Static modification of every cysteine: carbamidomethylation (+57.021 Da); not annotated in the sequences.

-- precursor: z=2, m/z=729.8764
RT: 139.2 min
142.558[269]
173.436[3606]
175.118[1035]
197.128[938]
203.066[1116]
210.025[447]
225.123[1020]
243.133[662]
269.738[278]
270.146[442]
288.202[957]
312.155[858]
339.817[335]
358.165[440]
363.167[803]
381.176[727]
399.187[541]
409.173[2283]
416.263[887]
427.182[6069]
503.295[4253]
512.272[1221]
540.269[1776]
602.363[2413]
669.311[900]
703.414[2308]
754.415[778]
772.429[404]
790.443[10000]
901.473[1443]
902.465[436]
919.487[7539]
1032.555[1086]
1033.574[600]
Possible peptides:
1. [Gln->pyro-Glu]-QLSDLESTVSQLR [secure, 99%]
Mods: cyclisation to pyroglutamate on the N-terminus; Molecular formula: C61H103N17O24; Explained intensity: 85%; Backbone bonds with an ion: 11 of 12; Taxon: Mus musculus; Observed mass: 1457.738 Da
Assignments:
* 175.12 = y1
* 288.20 = y2
* 416.26 = y3
* 503.30 = y4
* 602.36 = y5
* 703.41 = y6
* 790.44 = y7
* 919.49 = y8
* 1032.56 = y9
* 225.12 = b2
* 312.16 = b3
* 427.18 = b4
* 540.27 = b5
* 669.31 = b6
* 772.43 = y7-H2O
* 901.47 = y8-H2O
* 902.47 = y8-NH3
* 409.17 = b4-H2O
* 197.13 = a2
* 399.19 = a4
* 512.27 = a5
* 203.07 = internal SD
* 243.13 = internal LE

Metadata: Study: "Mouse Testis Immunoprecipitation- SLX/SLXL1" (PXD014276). Source organism: Mus musculus. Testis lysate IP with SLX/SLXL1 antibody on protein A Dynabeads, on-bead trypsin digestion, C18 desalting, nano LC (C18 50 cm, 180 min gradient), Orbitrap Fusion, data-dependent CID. Sample details: material: testis lysate; treatment: SLX/SLXL1 antibody immunoprecipitation. Enzyme used for proteolysis: trypsin. Acquired with HCD fragmentation.